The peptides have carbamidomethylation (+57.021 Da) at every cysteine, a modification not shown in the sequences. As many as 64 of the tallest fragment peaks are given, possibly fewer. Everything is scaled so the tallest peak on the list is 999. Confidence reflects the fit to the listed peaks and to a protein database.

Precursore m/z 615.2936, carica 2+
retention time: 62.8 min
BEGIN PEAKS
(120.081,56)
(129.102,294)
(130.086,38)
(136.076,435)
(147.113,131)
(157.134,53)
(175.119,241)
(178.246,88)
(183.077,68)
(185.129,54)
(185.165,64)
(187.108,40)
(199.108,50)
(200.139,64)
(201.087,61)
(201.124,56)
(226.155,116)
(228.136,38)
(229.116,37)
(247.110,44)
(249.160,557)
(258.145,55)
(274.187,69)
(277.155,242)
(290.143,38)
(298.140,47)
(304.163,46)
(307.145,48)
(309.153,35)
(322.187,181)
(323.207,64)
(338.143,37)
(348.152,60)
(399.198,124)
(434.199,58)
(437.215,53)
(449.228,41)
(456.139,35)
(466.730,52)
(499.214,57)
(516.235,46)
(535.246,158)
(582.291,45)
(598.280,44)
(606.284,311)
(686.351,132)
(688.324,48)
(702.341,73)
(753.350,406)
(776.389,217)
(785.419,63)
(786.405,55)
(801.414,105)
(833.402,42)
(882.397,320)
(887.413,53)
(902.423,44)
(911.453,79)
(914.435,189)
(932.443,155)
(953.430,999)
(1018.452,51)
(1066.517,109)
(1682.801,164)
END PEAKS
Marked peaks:
- 120.081: imm F
- 136.076: imm Y
- 157.134: internal LA-CO
- 175.119: y1
- 183.077: internal AE-H2O
- 185.129: internal LA
- 201.087: internal AE
- 249.160: a2
- 277.155: b2
- 290.143: y2
- 434.199: y4
- 535.246: y5
- 606.284: y6
- 753.350: y7
- 882.397: y8
- 953.430: y9
- 1066.517: y10
Peptide matches:
1) YLAEFATGSDR: 99%
Modified residues: none | Theoretical neutral mass: 1228.5724 Da | Protein: 14-3-3 protein epsilon (g.20796, A0A1B6GNF1) | Position in protein: 131-141

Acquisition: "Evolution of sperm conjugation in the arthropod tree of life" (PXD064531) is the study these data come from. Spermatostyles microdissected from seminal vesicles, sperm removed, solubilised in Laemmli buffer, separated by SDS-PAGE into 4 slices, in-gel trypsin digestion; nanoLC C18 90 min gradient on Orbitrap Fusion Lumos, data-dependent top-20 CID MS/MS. The sample: organism: Cuerna striata; material: spermatostyles (pooled from several males); extract: SDS-PAGE gel slice, in-gel tryptic digest; fraction: gel slice 3. The digesting enzyme was trypsin. Instrument for these spectra: Orbitrap Fusion Lumos.